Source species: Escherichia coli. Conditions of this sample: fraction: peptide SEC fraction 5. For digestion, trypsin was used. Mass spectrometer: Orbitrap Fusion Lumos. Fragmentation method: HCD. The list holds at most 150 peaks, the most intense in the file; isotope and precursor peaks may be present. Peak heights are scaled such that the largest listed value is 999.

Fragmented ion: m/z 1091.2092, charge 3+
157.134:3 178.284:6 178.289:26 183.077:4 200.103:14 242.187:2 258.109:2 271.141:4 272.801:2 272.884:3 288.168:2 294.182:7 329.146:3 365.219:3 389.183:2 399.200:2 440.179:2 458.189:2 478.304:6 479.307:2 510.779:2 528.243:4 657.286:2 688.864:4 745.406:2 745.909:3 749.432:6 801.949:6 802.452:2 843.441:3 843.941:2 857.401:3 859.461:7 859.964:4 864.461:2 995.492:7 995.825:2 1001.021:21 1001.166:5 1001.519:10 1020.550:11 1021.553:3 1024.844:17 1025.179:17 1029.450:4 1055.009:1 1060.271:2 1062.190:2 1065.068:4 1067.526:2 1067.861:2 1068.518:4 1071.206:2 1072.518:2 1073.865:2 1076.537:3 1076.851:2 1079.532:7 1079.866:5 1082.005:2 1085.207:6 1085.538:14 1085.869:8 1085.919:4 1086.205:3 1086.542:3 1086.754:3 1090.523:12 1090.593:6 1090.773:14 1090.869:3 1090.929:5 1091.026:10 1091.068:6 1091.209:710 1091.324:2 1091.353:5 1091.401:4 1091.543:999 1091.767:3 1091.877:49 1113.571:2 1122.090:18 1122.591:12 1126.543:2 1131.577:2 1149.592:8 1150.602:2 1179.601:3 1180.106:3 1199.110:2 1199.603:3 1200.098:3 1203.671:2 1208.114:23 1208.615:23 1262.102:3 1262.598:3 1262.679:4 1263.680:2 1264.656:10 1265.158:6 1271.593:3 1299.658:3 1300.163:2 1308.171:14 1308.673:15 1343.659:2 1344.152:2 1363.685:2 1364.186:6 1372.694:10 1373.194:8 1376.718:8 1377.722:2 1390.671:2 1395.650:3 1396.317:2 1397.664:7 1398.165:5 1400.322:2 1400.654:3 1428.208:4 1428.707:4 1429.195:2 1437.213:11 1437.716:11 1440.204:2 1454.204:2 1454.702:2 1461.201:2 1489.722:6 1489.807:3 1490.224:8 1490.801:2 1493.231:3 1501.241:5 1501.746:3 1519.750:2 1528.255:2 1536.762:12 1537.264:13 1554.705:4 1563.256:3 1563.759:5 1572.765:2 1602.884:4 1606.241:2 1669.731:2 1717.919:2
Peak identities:
294.18,y(2) +FK
365.22,y(3) +A
478.30,y(4) +L
749.43,y(6) +RD
864.46,y(7) +D
1020.55,y(9) +GV
510.78,y(9)²⁺
1149.59,y(10) +E
1262.68,y(11) +L
1376.72,y(12) +N
688.86,y(12)²⁺
1489.81,y(13) +L
745.41,y(13)²⁺
1602.88,y(14) +L
801.95,y(14)²⁺
1717.92,y(15) +D
859.46,y(15)²⁺
1001.02,y(18)²⁺ +PAD
1065.07,y(19)²⁺ +K
1122.09,y(20)²⁺ +N
1179.60,y(21)²⁺ +D
1208.11,y(22)²⁺ +G
1264.66,y(23)²⁺ +L
1308.17,y(24)²⁺ +S
1372.69,y(25)²⁺ +E
1437.21,y(26)²⁺ +E
1501.24,y(27)²⁺ +Q
1001.17,y(27)³⁺
1536.76,y(28)²⁺ +A
1024.84,y(28)³⁺
1067.53,y(29)³⁺ +Q
200.10,b(2) +AQ
271.14,b(3) +A
399.20,b(4) +Q
528.24,b(5) +E
657.29,b(6) +E
857.40,b(8) +SL
1029.45,b(10) +GD
1271.59,b(12) +NK
1554.71,b(15) +PAD
1669.73,b(16) +D
1126.54,b(21)²⁺
1262.10,b(24)²⁺ +GVD
1397.66,b(26)²⁺ +RD
1454.20,b(27)²⁺ +L
1489.72,b(28)²⁺ +A
1563.26,b(29)²⁺ +F
1131.58,y(10)-H2O
1113.57,y(20)-NH3²⁺
1199.11,y(22)-H2O²⁺
1299.66,y(24)-NH3²⁺
1363.69,y(25)-H2O²⁺
1364.19,y(25)-NH3²⁺
1428.21,y(26)-H2O²⁺
1528.26,y(28)-NH3²⁺
183.08,b(2)-NH3
1085.21,prec-H2O³⁺
1085.54,prec-NH3³⁺
1091.21,prec³⁺
258.11,int(QE)
329.15,int(AQE)
458.19,int(AQEE)
479.31,y(4) iso1
745.91,y(13)²⁺ iso1
802.45,y(14)²⁺ iso1
859.96,y(15)²⁺ iso1
1001.52,y(18)²⁺ iso1
1021.55,y(9) iso1
1025.18,y(28)³⁺ iso1
1067.86,y(29)³⁺ iso1
1085.87,prec-NH3³⁺ iso1
1086.21,prec-NH3³⁺ iso2
1086.54,prec-NH3³⁺ iso3
1122.59,y(20)²⁺ iso1
1150.60,y(10) iso1
1180.11,y(21)²⁺ iso1
1199.60,y(22)-H2O²⁺ iso1
1200.10,y(22)-H2O²⁺ iso2
1208.62,y(22)²⁺ iso1
1262.60,b(24)²⁺ iso1
1263.68,y(11) iso1
1265.16,y(23)²⁺ iso1
1300.16,y(24)-NH3²⁺ iso1
1308.67,y(24)²⁺ iso1
1373.19,y(25)²⁺ iso1
1377.72,y(12) iso1
1398.17,b(26)²⁺ iso1
1428.71,y(26)-H2O²⁺ iso1
1437.72,y(26)²⁺ iso1
1454.70,b(27)²⁺ iso1
1490.22,b(28)²⁺ iso1
1490.80,y(13) iso1
1501.75,y(27)²⁺ iso1
1537.26,y(28)²⁺ iso1
1563.76,b(29)²⁺ iso1
Top hit: AQAQEESLGDNKPADDLLNLEGVDRDLAFK (firm)
Modifications: none; Calculated mass: 3270.6004 Da; Intensity explained: 50%; Bond coverage: 25 of 29; Source protein: Transcription termination/antitermination protein NusA (nusA, P0AFF8); Protein's organism: Escherichia coli; Precursor neutral mass: 3270.606 Da; Cleavage: one end was not made by the enzyme; Order taken from the database: P13-D15, G22-V23, R25-D26